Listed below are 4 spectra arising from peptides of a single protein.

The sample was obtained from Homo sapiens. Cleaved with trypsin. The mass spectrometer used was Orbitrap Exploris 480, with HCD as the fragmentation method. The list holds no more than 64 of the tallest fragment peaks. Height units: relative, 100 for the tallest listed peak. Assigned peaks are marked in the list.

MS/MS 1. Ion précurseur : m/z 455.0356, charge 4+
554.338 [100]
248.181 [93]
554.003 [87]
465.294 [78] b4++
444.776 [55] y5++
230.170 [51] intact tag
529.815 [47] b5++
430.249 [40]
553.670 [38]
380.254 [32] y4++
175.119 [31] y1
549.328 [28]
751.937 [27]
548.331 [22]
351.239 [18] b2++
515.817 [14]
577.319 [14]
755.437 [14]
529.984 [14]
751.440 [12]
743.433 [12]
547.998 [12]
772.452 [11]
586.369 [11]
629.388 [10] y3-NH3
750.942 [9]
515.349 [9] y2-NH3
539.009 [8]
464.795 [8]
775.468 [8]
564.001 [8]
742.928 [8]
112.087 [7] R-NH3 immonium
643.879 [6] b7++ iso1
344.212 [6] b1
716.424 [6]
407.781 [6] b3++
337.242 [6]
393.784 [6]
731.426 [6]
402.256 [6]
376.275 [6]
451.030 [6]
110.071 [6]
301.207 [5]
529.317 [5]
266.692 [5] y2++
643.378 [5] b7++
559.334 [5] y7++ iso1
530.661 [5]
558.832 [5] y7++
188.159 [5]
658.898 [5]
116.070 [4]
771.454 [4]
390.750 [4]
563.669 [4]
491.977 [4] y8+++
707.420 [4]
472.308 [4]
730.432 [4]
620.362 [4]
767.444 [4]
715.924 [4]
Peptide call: (tmt)-NK(tmt)LDELNK(tmt)R
Est. probability: 0.99

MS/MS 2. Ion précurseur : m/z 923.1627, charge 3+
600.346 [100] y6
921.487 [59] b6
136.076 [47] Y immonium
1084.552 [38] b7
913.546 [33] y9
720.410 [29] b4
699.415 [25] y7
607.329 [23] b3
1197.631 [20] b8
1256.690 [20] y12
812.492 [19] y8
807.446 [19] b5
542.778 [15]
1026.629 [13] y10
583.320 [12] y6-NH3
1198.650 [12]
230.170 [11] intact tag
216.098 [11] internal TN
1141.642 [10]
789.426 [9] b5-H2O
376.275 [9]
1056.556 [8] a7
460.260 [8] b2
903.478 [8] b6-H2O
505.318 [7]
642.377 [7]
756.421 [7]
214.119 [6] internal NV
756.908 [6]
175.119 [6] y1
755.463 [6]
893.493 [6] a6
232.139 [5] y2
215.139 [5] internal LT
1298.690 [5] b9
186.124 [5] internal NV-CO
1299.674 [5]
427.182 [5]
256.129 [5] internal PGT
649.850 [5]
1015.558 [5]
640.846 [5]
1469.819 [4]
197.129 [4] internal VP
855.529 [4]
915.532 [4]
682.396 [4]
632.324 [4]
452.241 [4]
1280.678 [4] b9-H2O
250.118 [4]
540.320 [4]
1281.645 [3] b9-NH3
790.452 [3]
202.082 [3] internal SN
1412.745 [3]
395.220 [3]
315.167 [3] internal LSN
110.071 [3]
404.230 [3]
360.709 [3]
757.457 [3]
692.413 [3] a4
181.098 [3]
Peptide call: (tmt)-TEFLSNYLTNVDDITLVPGTLGR
Est. probability: 0.99

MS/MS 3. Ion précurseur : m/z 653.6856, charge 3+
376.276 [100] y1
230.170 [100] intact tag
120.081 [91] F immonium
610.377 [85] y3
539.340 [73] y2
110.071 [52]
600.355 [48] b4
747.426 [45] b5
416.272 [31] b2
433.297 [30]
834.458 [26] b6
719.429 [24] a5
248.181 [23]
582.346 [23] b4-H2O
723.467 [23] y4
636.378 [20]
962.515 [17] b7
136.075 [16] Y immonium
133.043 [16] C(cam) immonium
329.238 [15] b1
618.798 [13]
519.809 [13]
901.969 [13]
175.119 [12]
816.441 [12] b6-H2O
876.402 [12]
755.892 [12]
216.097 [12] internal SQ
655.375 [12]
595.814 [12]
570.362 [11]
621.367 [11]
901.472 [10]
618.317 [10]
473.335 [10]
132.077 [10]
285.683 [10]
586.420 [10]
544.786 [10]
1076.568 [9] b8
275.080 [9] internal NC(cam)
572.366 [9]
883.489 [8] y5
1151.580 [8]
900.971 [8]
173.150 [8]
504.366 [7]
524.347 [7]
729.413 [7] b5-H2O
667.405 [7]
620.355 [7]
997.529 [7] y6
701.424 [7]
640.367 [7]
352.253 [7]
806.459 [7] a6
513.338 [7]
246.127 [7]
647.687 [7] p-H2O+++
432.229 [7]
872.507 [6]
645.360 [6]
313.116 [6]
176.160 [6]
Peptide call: (tmt)-VSPSFSQNC(cam)LAYK(tmt)
Est. probability: 0.99

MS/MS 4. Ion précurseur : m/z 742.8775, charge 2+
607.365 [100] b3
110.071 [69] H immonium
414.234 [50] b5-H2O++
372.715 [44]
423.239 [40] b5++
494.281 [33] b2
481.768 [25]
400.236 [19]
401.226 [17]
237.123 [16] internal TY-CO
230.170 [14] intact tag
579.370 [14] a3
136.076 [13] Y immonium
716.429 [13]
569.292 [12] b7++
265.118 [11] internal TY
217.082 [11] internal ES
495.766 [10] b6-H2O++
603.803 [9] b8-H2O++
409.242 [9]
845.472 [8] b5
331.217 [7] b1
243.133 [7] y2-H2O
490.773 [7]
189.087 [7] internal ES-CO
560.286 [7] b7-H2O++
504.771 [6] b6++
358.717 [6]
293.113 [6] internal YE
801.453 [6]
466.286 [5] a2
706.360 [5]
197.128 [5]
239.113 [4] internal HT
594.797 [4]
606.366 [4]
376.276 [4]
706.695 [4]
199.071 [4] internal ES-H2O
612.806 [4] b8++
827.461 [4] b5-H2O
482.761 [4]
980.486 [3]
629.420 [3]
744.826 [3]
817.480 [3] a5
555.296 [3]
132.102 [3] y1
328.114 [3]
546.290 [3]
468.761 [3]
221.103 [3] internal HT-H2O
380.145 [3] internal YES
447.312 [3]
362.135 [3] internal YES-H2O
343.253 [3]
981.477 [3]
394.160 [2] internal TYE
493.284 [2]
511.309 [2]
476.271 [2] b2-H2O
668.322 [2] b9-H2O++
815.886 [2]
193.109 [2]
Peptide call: (tmt)-TYLHTYESEI
Est. probability: 0.99

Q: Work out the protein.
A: Autotaxin (ENPP2, Q13822).

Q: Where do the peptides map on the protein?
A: TEFLSNYLTNVDDITLVPGTLGR (370-392), NKLDELNKR (577-585), VSPSFSQNCLAYK (659-671), TYLHTYESEI (854-863).

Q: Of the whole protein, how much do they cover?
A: The coverage comes to 55 of 863 residues, or 6%.